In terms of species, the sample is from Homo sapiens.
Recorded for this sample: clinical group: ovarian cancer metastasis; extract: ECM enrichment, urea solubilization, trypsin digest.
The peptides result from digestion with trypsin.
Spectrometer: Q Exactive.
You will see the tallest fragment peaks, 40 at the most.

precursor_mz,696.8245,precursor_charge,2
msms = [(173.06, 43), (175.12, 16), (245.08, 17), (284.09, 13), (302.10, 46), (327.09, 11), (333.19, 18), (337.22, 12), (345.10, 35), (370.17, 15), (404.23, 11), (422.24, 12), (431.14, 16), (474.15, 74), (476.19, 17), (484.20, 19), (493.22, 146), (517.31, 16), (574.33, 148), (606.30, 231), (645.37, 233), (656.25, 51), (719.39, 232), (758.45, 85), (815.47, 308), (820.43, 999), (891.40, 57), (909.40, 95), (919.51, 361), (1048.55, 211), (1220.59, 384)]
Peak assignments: {"b1": 173.06, "y1": 175.12, "int. DE": 245.08, "int. GDE-18": 284.09, "int. GDE": 302.10, "b3-18": 327.09, "y3": 333.19, "b3": 345.10, "b4": 474.15, "y4-17": 476.19, "y4": 493.22, "y5": 606.30, "b6-18": 656.25, "y6": 719.39, "y7": 820.43, "y8": 919.51, "y9": 1048.55, "y11": 1220.59}
Sequence: [+43.0058]-EGDEVTLIC[+57.0215]SAR (strong, 90%)
Error: -0.5 ppm; Share of listed intensity explained: 74%; Bond coverage: 9 of 11; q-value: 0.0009; Precursor neutral mass: 1391.634 Da; Stretches of unproven order: G2-D3, S10-A11